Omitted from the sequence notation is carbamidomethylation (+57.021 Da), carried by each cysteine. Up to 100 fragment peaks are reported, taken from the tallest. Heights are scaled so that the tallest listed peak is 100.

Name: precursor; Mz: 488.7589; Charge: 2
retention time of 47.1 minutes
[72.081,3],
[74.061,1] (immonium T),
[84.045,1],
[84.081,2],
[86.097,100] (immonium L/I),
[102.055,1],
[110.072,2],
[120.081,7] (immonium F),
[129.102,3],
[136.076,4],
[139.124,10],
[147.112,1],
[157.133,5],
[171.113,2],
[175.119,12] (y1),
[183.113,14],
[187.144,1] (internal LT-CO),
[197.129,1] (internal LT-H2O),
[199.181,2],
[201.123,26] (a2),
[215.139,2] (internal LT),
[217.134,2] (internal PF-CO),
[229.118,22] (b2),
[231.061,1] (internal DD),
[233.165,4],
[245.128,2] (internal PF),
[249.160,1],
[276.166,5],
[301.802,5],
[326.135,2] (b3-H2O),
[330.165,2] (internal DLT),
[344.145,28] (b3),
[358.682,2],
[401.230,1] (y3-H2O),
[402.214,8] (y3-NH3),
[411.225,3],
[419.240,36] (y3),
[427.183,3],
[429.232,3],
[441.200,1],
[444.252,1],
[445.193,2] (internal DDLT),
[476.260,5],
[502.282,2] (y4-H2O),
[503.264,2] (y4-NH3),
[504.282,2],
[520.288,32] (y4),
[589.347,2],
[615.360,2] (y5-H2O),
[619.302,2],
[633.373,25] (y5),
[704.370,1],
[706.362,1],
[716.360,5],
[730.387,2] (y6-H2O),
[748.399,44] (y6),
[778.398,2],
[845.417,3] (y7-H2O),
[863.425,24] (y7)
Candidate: LDDLTPFR (prob. 99%)
Modifications: none
Elemental formula: C44H69N11O14
Precursor error: +0.7 ppm
Bonds covered: 6 of 7
Protein match: Uncharacterized protein (SMACR_00503, A0A8S9A1Q5)
Position in protein: 424-431
Neutral mass: 975.503 Da
Residues the ladder does not order: P6-F7

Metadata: Taxon: Sordaria macrospora. Conditions of this sample: strain: R19027 (wild type); genotype: wild type; genome: PRJNA391581; material: mycelium; time: 7 days; medium: BMM liquid medium; method: trypsin digestion, pH 8. Digestion of the proteins employed trypsin.